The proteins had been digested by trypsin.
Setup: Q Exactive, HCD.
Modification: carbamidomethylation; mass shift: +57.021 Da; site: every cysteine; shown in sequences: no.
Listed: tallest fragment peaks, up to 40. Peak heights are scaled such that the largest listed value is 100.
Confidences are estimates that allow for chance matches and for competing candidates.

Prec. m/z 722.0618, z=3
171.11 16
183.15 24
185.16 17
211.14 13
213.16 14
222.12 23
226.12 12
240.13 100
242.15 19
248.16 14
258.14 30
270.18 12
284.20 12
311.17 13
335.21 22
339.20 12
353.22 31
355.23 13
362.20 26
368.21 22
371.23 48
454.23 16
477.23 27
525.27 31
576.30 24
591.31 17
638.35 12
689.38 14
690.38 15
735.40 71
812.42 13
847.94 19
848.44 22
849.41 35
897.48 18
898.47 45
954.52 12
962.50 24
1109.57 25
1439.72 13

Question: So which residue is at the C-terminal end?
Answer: It is lysine (K).

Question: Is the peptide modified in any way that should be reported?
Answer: None to report.

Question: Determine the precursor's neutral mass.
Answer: 2163.164 Da, i.e. (m/z − 1.00728) × 3.

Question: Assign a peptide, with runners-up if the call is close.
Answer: EKIVAAISDKFICIVDNTK
Match probability: 99%

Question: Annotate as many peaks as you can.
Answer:
internal VA	171.11
internal IV-CO	185.16
internal IV	213.16
b2-H2O	240.13
internal VAA	242.15
y2	248.16
b2	258.14
internal IVA	284.20
b3-H2O	353.22
internal IVAA	355.23
y3	362.20
b3	371.23
y4	477.23
y5	576.30
y6	689.38
y14 2+	812.42
y15 2+	847.94
y15 2+ M+1	848.44
y7	849.41
y16 2+	897.48
y8	962.50
y9	1109.57
y12	1439.72

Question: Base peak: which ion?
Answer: mz=240.13; ion=b2-H2O; description=the first 2 residues (EK), charge 1+ after loss of water

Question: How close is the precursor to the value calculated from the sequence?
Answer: The calculated m/z equals 722.0609; accordingly, the error equals +1.2 ppm.

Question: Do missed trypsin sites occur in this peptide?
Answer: Yes; the enzyme missed 2, after K2 and K10.